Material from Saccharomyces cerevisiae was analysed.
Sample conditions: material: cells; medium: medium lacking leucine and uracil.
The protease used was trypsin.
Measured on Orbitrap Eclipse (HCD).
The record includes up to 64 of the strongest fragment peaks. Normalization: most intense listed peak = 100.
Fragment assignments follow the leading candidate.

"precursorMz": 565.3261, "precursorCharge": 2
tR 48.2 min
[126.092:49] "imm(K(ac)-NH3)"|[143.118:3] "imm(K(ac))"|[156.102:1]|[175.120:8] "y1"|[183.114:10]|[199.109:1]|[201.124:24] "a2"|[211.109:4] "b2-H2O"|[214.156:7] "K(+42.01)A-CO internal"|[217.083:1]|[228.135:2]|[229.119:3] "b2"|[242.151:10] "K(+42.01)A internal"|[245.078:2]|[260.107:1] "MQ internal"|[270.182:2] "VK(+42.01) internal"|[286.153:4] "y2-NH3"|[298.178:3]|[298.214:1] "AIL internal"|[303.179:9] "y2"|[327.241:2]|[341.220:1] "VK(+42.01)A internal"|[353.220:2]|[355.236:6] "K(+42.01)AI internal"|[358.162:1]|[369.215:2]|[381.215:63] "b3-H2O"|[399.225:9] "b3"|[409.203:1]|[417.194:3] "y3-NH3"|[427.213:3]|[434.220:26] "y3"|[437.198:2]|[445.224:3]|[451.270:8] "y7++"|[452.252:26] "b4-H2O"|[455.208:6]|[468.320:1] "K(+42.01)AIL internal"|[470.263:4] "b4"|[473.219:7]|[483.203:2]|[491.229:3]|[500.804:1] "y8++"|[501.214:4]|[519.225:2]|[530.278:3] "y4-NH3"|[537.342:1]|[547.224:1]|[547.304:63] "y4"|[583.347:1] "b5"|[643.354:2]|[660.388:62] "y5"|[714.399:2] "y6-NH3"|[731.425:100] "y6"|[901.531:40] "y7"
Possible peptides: {"EVK(+42.01)AILMQR": 0.99}
Modifications: acetylation on K3 | Theoretical neutral mass: 1128.6325 Da | Error: +4.5 ppm | Share of listed intensity explained: 89% | Bond coverage: 8 of 8 | Protein's organism: Saccharomyces cerevisiae | Precursor neutral mass: 1128.638 Da | Residues whose order the peaks leave open: none